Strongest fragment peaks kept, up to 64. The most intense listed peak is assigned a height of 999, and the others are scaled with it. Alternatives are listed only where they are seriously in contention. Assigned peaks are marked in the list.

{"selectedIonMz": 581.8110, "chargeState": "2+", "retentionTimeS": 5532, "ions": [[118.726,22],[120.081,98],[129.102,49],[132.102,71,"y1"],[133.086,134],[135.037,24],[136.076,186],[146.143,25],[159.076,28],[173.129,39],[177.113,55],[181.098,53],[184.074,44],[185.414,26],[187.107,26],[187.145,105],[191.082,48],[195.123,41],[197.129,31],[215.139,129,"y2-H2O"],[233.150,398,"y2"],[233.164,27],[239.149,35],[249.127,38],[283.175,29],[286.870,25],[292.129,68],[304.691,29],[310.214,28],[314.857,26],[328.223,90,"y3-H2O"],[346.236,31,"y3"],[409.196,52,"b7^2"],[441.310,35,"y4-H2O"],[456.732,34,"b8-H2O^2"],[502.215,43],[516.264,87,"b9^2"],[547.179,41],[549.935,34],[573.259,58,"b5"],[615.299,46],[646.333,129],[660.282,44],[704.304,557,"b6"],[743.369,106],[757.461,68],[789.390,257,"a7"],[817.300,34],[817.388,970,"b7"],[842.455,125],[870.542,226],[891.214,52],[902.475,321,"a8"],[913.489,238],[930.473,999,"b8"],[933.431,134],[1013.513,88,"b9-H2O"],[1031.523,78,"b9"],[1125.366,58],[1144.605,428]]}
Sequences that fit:
1) REGETMILTL (confident)
Modifications: none | Monoisotopic mass: 1161.6064 Da | Mass error: +0.9 ppm | Bond coverage: 5 of 9 | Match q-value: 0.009 | From protein: U4/U6.U5 tri-snRNP-associated protein 1 (SART1, O43290) | Location: 267-276 | Observed mass: 1161.607 Da

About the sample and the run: Biological source: Homo sapiens. Sample conditions: material: primary tumor tissue (colon); clinical group: colorectal adenocarcinoma; extract: HLA class I peptides (W6/32 immunoprecipitation). The experiment did not involve protease digestion of the sample. Instrument: Orbitrap Ascend.